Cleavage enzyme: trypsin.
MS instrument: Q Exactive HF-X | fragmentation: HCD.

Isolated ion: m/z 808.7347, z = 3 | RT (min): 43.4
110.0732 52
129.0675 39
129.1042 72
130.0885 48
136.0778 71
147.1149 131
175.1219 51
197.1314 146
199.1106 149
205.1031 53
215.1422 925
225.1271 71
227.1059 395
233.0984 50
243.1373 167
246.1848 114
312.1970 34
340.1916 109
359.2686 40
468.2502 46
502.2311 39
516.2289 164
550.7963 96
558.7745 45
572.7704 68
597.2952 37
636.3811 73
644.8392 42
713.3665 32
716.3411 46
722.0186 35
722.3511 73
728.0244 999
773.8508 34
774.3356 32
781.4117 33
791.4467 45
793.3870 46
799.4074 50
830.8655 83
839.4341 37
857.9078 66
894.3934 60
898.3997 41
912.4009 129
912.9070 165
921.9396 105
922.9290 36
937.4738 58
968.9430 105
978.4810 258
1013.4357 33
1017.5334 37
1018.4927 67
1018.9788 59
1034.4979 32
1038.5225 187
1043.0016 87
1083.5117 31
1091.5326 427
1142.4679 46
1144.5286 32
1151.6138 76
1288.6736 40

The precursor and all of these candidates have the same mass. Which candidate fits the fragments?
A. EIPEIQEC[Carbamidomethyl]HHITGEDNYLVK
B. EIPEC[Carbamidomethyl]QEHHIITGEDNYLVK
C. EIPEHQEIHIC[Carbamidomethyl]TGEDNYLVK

EIPEIQEC[Carbamidomethyl]HHITGEDNYLVK, choice A.

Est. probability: 0.99
Fragment ions:
y1: 147.1149
y2: 246.1848
y3: 359.2686
y5: 636.3811
y8: 937.4738
y9: 1038.5225
y10: 1151.6138
y11: 1288.6736
y11^2: 644.8392
y12^2: 713.3665
y13^2: 793.3870
y14^2: 857.9078
y15^2: 921.9396
y16^2: 978.4810
y17^2: 1043.0016
y18^2: 1091.5326
y18^3: 728.0244
b2: 243.1373
b3: 340.1916
b7: 839.4341
y1-18: 129.1042
y1-17: 130.0885
y17-17^2: 1034.4979
b2-18: 225.1271
a2: 215.1422
a3: 312.1970
PE-28 internal: 199.1106
PE internal: 227.1059
PEIQ internal: 468.2502
PEIQE internal: 597.2952
imm(H): 110.0732
imm(Y): 136.0778